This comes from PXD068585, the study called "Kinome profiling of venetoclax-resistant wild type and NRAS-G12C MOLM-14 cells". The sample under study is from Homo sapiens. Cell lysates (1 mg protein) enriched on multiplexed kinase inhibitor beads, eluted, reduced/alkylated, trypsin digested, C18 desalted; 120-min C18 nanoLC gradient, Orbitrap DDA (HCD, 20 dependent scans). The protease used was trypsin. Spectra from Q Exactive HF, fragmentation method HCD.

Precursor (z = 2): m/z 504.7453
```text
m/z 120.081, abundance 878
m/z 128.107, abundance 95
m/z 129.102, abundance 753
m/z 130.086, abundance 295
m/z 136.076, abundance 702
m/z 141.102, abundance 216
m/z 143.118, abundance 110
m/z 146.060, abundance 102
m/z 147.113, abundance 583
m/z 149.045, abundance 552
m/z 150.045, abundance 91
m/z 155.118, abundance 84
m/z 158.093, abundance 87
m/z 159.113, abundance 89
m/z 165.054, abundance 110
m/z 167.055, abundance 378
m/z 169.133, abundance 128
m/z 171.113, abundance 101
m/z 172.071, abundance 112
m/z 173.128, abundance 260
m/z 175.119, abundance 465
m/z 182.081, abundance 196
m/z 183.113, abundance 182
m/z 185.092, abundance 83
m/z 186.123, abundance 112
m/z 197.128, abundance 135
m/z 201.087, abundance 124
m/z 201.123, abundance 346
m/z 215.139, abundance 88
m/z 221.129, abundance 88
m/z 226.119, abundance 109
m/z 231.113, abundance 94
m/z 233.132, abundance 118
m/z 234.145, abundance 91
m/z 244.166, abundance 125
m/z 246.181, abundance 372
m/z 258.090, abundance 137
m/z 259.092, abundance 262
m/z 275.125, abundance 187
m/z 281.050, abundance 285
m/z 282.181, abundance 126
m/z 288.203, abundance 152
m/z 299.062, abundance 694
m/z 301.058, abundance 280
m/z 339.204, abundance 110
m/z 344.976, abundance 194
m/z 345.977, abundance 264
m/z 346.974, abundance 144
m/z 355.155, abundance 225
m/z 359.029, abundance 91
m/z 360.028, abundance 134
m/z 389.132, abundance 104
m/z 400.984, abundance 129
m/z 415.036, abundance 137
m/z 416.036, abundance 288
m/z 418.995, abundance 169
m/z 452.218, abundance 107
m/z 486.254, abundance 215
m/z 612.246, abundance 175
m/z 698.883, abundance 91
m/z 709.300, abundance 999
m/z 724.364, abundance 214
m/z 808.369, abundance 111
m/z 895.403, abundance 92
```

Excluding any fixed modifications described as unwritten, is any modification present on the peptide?
Yes, report carbamidomethylation on C5.

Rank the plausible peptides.
LSVPC(+57.02)MSSK
Probability: 0.99

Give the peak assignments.
m/z 129.102: y1-H2O
m/z 130.086: y1-NH3
m/z 147.113: y1
m/z 173.128: a2
m/z 183.113: b2-H2O
m/z 201.123: b2
m/z 234.145: y2
m/z 282.181: b3-H2O
m/z 355.155: y6++
m/z 389.132: int(PC(+57.02)M)
m/z 452.218: y4
m/z 612.246: y5
m/z 709.300: y6
m/z 808.369: y7
m/z 895.403: y8

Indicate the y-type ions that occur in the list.
y1, y2, y4, y5, y6, y7 and y8.

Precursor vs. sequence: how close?
Taking 504.7463 as the calculated m/z, the error equals -1.9 ppm.

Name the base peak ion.
The annotation at m/z 709.300 is y6, which stands for the last 6 residues (PCMSSK), charge 1+.

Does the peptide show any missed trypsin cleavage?
None present.